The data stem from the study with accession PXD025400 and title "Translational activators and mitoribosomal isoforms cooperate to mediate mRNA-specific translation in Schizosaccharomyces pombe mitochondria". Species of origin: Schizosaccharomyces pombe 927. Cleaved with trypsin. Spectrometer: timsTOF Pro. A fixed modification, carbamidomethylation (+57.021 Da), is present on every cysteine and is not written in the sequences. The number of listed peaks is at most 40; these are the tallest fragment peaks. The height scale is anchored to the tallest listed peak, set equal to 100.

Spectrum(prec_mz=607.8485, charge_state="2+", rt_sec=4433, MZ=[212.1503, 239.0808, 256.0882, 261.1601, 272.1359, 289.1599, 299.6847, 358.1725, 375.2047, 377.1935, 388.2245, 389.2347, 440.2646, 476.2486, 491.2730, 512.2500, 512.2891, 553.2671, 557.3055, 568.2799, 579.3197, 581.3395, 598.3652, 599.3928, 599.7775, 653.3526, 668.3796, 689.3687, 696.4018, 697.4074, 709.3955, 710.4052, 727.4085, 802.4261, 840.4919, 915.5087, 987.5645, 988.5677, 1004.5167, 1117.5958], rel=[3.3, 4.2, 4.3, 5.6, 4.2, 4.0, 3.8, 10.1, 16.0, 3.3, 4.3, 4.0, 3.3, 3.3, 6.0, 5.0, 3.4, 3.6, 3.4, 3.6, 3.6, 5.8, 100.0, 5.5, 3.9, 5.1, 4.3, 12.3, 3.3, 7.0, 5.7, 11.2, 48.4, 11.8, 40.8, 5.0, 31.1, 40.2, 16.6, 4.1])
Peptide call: NIFIEPIVNR
Assignment confidence: almost certain, 99%
Modified residues: none; Chemical formula: C56H91N15O15; Protein match: Thiamine-repressible acid phosphatase SPBC21H7.03c (SPBC21H7.03c, O60172); Species: Schizosaccharomyces pombe; Precursor neutral mass: 1213.682 Da; Residues whose order the peaks leave open: N1-I2, P6-I7, N9-R10
Marked peaks: 598.37: y5; 727.41: y6; 840.49: y7; 987.56: y8; 375.20: b3; 358.17: b3-NH3; 581.34: y5-NH3; 709.40: y6-H2O; 261.16: IF internal; 388.22: y3; 272.14: y2-NH3; 289.16: y2; 299.68: y5^2